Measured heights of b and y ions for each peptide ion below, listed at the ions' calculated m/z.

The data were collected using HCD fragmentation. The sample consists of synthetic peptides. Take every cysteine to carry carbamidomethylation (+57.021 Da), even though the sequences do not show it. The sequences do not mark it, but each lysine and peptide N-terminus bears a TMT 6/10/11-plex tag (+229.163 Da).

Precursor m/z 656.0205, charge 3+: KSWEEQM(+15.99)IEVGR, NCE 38
* 175.119 -> 43 [y1]
* 232.140 -> 12 [y2]
* 294.218 -> 15 [b1++]
* 331.209 -> 56 [y3]
* 337.734 -> 17 [b2++]
* 430.773 -> 21 [b3++]
* 460.251 -> 17 [y4]
* 495.295 -> 53 [b4++]
* 559.816 -> 65 [b5++]
* 573.336 -> 22 [y5]
* 587.428 -> 9 [b1]
* 623.845 -> 100 [b6++]
* 674.460 -> 4 [b2]
* 697.363 -> 16 [b7++]
* 818.426 -> 2 [b9++]
* 848.429 -> 2 [y7]
* 896.471 -> 5 [b11++]
* 989.582 -> 6 [b4]
* 1118.625 -> 6 [b5]
* 1246.683 -> 4 [b6]

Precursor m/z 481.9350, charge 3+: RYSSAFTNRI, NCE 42
* 132.102 -> 14 [y1]
* 193.639 -> 61 [b1++]
* 275.171 -> 18 [b2++]
* 288.203 -> 7 [y2]
* 318.687 -> 14 [b3++]
* 362.203 -> 25 [b4++]
* 386.271 -> 18 [b1]
* 397.722 -> 75 [b5++]
* 402.246 -> 29 [y3]
* 471.256 -> 86 [b6++]
* 503.294 -> 100 [y4]
* 521.780 -> 32 [b7++]
* 578.801 -> 50 [b8++]
* 650.362 -> 71 [y5]
* 721.399 -> 29 [y6]
* 723.399 -> 11 [b4]
* 794.436 -> 32 [b5]
* 808.431 -> 18 [y7]
* 895.463 -> 14 [y8]
* 941.504 -> 11 [b6]
* 1058.526 -> 7 [y9]

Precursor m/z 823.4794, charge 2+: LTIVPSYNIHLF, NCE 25
* 343.254 -> 3 [b1]
* 416.229 -> 20 [y3]
* 444.302 -> 1 [b2]
* 529.313 -> 2 [y4]
* 557.386 -> 4 [b3]
* 643.356 -> 2 [y5]
* 656.454 -> 21 [b4]
* 684.398 -> 100 [b10++]
* 740.940 -> 84 [b11++]
* 840.539 -> 1 [b6]
* 990.504 -> 5 [y8]
* 1003.603 -> 3 [b7]
* 1089.573 -> 2 [y9]
* 1117.646 -> 8 [b8]
* 1230.729 -> 21 [b9]
* 1303.704 -> 1 [y11]

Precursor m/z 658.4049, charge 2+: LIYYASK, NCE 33
* 343.254 -> 100 [b1]
* 376.276 -> 20 [y1]
* 456.338 -> 70 [b2]
* 463.308 -> 32 [y2]
* 534.345 -> 36 [y3]
* 619.402 -> 35 [b3]
* 697.408 -> 38 [y4]
* 782.465 -> 17 [b4]
* 853.502 -> 10 [b5]
* 860.472 -> 45 [y5]
* 940.534 -> 4 [b6]
* 973.556 -> 26 [y6]